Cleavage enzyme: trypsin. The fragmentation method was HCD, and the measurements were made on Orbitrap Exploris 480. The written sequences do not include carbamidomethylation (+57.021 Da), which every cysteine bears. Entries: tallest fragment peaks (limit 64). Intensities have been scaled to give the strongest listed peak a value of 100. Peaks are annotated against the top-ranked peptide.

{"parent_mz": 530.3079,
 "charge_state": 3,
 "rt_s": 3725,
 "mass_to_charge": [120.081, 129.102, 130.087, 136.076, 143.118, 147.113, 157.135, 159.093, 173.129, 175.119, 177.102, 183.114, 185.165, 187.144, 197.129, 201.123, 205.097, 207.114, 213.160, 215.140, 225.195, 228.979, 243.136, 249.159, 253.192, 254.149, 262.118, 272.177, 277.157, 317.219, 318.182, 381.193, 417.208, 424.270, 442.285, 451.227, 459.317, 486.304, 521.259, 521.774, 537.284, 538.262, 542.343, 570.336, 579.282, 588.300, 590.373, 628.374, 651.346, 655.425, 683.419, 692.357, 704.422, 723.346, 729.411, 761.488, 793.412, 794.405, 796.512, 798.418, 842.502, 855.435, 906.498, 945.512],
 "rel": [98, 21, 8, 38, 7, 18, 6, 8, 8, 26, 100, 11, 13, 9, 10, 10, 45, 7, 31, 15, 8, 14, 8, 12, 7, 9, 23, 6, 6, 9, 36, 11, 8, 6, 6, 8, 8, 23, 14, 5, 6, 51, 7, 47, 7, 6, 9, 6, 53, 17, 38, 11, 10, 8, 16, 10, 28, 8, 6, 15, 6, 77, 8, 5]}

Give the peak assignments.
b2-NH3++ = 120.081, y1-H2O = 129.102, y1-NH3 = 130.087, y1 = 147.113, b5-NH3++ = 277.157, y3 = 317.219, b4-H2O = 424.270, a5 = 542.343, b5 = 570.336, y5 = 579.282, a6 = 655.425, b6 = 683.419, y6 = 692.357, y7-CH4SO = 729.411, y7 = 793.412, b7 = 796.512, y8-CH4SO = 842.502, y8 = 906.498

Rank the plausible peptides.
RVVSQLLTLM(ox)DGIK
Confidence: high, 99%

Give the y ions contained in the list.
y1, y3, y5, y6, y7 and y8.

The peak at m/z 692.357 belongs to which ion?
m/z 692.357 corresponds to y6, i.e. the last 6 residues (LMDGIK), charge 1+.